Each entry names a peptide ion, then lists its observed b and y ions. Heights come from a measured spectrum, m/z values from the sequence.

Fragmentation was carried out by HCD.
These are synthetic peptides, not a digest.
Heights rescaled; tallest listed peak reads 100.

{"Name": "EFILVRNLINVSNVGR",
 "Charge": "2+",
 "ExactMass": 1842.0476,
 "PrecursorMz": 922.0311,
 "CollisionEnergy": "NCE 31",
 "mz": [175.119, 232.140, 277.118, 331.209, 390.202, 445.252, 493.295, 503.286, 532.284, 602.355, 606.859, 621.357, 631.352, 670.891, 727.434, 745.395, 758.456, 783.976, 857.510, 858.479, 872.499, 971.563, 985.583, 1085.606, 1098.667, 1212.710, 1311.778, 1512.853, 1668.943],
 "intensity": [72, 28, 79, 15, 64, 16, 8, 25, 27, 9, 10, 8, 16, 14, 11, 41, 21, 11, 100, 52, 12, 29, 11, 62, 40, 20, 13, 22, 20],
 "ion": ["y1", "y2", "b2", "y3", "b3", "y4", "b8++", "b4", "y5", "b5", "b10++", "y11++", "y6", "y12++", "y13++", "y7", "b6", "y14++", "y15++", "y8", "b7", "y9", "b8", "y10", "b9", "b10", "b11", "b13", "b15"]}

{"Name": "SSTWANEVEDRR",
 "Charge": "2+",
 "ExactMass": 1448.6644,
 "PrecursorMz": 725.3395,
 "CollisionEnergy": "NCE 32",
 "mz": [175.071, 175.119, 276.119, 331.220, 402.204, 446.247, 459.225, 462.198, 494.744, 533.235, 575.290, 587.784, 638.307, 647.278, 674.358, 681.823, 776.321, 803.401, 875.389, 917.444, 988.481, 1004.432, 1119.459, 1174.560, 1275.560],
 "intensity": [6, 44, 8, 100, 3, 13, 5, 6, 10, 6, 3, 23, 19, 2, 8, 8, 10, 2, 4, 6, 8, 3, 6, 2, 8],
 "ion": ["b2", "y1", "b3", "y2", "y6++", "y3", "y7++", "b4", "y8++", "b5", "y4", "y9++", "y10++", "b6", "y5", "y11++", "b7", "y6", "b8", "y7", "y8", "b9", "b10", "y9", "b11"]}

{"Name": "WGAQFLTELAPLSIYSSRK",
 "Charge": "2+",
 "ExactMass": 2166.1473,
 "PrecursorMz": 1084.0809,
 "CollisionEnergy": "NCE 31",
 "mz": [244.108, 315.145, 390.246, 443.204, 477.278, 590.272, 640.341, 703.356, 753.425, 840.457, 862.983, 933.446, 962.531, 991.041, 1046.531, 1050.594, 1117.568, 1121.631, 1234.715, 1363.758, 1464.806, 1577.890, 1724.958, 1853.017],
 "intensity": [5, 10, 3, 13, 7, 9, 15, 9, 5, 10, 2, 8, 6, 6, 6, 100, 9, 59, 35, 28, 61, 33, 18, 3],
 "ion": ["b2", "b3", "y3", "b4", "y4", "b5", "y5", "b6", "y6", "y7", "y15++", "b8", "y17++", "y18++", "b9", "y9", "b10", "y10", "y11", "y12", "y13", "y14", "y15", "y16"]}

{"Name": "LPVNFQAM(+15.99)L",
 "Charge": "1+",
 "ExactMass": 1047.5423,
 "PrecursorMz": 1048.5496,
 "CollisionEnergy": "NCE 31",
 "mz": [211.144, 279.137, 310.213, 350.174, 424.255, 478.233, 571.324, 625.301, 699.382, 739.344, 770.420, 935.466],
 "intensity": [45, 30, 16, 40, 100, 17, 81, 28, 82, 10, 51, 30],
 "ion": ["b2", "y2", "b3", "y3", "b4", "y4", "b5", "y5", "b6", "y6", "b7", "y8"]}